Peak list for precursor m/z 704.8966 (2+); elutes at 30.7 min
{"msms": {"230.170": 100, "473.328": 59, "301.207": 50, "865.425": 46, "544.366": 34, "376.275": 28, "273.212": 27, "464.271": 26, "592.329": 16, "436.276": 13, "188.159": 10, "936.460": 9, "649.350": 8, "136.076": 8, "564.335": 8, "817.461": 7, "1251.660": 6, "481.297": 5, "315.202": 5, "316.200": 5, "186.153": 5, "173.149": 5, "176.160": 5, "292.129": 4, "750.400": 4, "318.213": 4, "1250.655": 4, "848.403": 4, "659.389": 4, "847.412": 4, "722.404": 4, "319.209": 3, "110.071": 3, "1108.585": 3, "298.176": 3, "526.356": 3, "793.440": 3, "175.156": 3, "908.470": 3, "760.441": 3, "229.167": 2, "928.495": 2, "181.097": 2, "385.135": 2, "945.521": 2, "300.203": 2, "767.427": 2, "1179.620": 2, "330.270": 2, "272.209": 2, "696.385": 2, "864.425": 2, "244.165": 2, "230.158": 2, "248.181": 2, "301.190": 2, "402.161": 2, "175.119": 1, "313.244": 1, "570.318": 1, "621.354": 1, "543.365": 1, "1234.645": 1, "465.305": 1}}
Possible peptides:
1. (+229.16)-AYQGTDAPK(+229.16) (very high, 99%)
Mods: a TMT 6/10/11-plex tag on the N-terminus and a TMT 6/10/11-plex tag on K9 | Formula: C57[13C]8H103N13[15N]2O19 | Matched intensity: 83% | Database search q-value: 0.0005 | Protein: Gamma-interferon-inducible lysosomal thiol reductase (KIW84_054389, A0A9D4WSX6) | Measured neutral mass: 1407.779 Da | Residues whose order the peaks leave open: none
Identified fragments: 376.28 (y1) | 473.33 (y2) | 544.37 (y3) | 659.39 (y4) | 760.44 (y5) | 817.46 (y6) | 945.52 (y7) | 1108.59 (y8) | 301.21 (b1) | 464.27 (b2) | 592.33 (b3) | 649.35 (b4) | 750.40 (b5) | 865.43 (b6) | 936.46 (b7) | 526.36 (y3-18) | 928.50 (y7-17) | 847.41 (b6-18) | 848.40 (b6-17) | 273.21 (a1) | 436.28 (a2) | 564.34 (a3) | 621.35 (a4) | 722.40 (a5) | 908.47 (a7) | 696.39 (prec-17(2+)) | 292.13 (int(YQ)) | 402.16 (int(QGTD)) | 136.08 (imm(Y)) | 230.17 (intact tag)

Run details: Material from Lathyrus oleraceus subsp. oleraceus was analysed. Conditions of this sample: material: seed protein isolate. Digestion of the proteins employed trypsin. MS/MS on Q Exactive, fragmentation by HCD.